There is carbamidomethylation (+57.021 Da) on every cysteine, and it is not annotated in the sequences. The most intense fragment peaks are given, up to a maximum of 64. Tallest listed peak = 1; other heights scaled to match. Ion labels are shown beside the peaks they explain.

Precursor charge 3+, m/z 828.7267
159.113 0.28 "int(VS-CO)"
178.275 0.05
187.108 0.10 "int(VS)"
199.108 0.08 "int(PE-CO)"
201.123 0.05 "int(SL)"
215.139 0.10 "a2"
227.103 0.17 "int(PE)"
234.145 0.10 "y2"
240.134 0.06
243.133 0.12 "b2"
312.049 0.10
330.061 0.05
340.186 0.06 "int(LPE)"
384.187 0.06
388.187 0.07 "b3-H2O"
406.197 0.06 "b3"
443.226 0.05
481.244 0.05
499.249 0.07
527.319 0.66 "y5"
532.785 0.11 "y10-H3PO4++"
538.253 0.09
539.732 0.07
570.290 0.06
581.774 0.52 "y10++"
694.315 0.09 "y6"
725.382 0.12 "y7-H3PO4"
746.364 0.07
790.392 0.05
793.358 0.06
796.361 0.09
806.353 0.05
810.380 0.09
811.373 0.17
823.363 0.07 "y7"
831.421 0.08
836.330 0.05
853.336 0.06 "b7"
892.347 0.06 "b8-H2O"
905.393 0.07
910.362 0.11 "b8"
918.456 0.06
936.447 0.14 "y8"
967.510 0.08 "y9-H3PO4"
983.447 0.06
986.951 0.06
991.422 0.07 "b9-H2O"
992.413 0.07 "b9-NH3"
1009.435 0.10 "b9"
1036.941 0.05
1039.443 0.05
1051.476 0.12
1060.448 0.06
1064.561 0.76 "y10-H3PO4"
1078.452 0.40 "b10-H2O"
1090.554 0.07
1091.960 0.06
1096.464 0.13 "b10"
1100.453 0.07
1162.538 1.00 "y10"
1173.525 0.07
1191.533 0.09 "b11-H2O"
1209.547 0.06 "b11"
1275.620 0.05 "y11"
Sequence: ELYMNSDGVSLLPELES[Phospho]PPVSK - 99%
Molecular formula: C106H171N24O40PS | Share of listed intensity explained: 73% | Bonds covered: 13 of 21 | Order not fixed by the main ion series: E1-L2, M4-D7, P13-E14, P18-V20, S21-K22

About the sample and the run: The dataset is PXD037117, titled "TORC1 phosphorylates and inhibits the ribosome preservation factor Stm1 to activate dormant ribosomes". Organisms in this study: Saccharomyces cerevisiae and Homo sapiens. Recorded for this sample: extract: phosphopeptides (Fe(III)-IMAC enrichment). Tandem mass spectra were obtained on Orbitrap Fusion Lumos.